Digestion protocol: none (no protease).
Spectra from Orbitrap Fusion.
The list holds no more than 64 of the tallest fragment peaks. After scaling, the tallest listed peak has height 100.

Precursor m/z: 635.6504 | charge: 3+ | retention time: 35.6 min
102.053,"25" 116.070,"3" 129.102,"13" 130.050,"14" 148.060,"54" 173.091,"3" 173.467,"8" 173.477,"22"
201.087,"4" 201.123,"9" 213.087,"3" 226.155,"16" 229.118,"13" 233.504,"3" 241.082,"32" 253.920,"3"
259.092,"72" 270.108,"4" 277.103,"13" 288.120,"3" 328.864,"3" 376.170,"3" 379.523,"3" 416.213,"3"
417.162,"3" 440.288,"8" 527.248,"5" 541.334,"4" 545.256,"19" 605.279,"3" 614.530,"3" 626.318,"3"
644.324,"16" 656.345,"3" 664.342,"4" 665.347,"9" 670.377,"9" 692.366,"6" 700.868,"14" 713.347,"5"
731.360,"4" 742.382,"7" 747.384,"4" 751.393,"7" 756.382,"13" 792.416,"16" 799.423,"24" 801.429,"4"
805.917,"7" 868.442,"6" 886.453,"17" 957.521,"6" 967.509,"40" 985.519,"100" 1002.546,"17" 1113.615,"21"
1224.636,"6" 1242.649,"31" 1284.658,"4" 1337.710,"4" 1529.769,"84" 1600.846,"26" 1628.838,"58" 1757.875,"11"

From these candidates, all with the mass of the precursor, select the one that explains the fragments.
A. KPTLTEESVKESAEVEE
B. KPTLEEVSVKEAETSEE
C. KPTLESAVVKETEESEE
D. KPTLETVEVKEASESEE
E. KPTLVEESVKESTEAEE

A fits best. Matched b and y ions stand at 17 for A, 6 for B, 6 for C, 7 for D and 6 for E.

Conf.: 99%
Labelled peaks:
148.060 → y(1)
277.103 → y(2)
376.170 → y(3)
226.155 → b(2)
440.288 → b(4)
541.334 → b(5)
670.377 → b(6)
799.423 → b(7)
886.453 → b(8)
985.519 → b(9)
1113.615 → b(10)
1242.649 → b(11)
665.347 → b(12)++
700.868 → b(13)++
1529.769 → b(14)
1628.838 → b(15)
1757.875 → b(16)
130.050 → y(1)-H2O
259.092 → y(2)-H2O
545.256 → y(10)-NH3++
868.442 → b(8)-H2O
967.509 → b(9)-H2O
1224.636 → b(11)-H2O
656.345 → b(12)-H2O++
756.382 → b(14)-H2O++
805.917 → b(15)-H2O++
957.521 → a(9)
1600.846 → a(15)
173.091 → internal-AE-CO
201.087 → internal-AE
201.123 → internal-EV-CO
229.118 → internal-EV
270.108 → internal-ESA-H2O
288.120 → internal-ESA
416.213 → internal-KESA
417.162 → internal-ESAE